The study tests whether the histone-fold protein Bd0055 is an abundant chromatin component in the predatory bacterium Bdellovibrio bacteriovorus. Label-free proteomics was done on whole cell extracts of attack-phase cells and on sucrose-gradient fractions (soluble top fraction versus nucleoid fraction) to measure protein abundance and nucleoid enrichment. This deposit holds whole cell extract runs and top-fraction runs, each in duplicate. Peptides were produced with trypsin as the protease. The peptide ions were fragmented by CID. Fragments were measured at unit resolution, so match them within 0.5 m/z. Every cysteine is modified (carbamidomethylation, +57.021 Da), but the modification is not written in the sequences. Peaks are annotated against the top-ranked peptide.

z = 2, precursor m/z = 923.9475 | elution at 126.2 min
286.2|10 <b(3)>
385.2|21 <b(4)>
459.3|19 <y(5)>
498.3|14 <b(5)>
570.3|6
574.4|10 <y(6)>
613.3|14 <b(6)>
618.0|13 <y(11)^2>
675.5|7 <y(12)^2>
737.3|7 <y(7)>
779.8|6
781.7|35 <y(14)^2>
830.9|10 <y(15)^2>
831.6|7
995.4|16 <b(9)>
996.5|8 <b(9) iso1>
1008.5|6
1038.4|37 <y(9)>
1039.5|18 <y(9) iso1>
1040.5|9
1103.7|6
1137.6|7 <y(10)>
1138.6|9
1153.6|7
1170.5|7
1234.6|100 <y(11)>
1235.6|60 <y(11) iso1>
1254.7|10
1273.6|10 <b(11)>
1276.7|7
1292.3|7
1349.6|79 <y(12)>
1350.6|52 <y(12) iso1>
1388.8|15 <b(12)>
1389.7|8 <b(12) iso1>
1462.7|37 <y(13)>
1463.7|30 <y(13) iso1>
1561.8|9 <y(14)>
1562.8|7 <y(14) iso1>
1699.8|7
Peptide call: DAVVIDPVWDYDPASGK (prob. 99%)
Chemical formula: C84H123N19O28; Share of listed intensity explained: 87%; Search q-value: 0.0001; Protein: MBL fold metallo-hydrolase (B9G79_12305, A0A1Z3N9Z7); Residues: 27-43; Taxon: Bdellovibrio bacteriovorus